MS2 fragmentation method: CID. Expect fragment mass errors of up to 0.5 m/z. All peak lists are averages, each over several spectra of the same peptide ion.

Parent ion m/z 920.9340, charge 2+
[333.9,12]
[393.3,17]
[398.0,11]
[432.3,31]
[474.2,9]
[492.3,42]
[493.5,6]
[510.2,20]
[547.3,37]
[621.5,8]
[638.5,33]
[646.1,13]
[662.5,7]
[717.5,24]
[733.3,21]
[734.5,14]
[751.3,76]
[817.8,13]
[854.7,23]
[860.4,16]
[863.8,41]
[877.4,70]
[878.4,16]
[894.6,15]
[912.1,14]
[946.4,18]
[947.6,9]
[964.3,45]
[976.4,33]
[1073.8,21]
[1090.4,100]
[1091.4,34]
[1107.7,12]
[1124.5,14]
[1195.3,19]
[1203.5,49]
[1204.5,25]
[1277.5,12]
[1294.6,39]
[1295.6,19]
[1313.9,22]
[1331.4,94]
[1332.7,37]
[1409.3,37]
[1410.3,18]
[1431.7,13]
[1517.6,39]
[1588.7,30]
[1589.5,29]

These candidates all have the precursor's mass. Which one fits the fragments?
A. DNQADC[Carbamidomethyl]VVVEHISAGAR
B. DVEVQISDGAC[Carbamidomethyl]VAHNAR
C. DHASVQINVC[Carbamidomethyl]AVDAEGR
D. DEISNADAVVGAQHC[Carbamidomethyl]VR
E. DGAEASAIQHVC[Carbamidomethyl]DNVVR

DHASVQINVC[Carbamidomethyl]AVDAEGR, option C. Matches (b and y ions) = 2 for A, 1 for B, 20 for C, 1 for D and 2 for E.

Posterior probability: 99%
Identified fragments: 1090.4 y_10, 1331.4 y_12, 751.3 b_7, 877.4 y_8, 1203.5 y_11, 964.3 b_9, 492.3 b_5-H2O, 863.8 y_16++, 1294.6 b_12, 1517.6 y_14, 547.3 y_5, 1091.4 y_10 iso1, 976.4 y_9, 432.3 y_4, 1588.7 y_15, 1589.5 y_15 iso1, 1204.5 y_11 iso1, 717.5 y_7, 733.3 b_7-H2O, 510.2 b_5, 1195.3 b_11, 1295.6 b_12 iso1, 946.4 b_9-H2O, 878.4 y_8 iso1, 860.4 y_8-NH3, 1124.5 b_10, 912.1 prec-H2O++, 646.1 y_6, 1277.5 b_12-NH3, 947.6 b_9-H2O iso1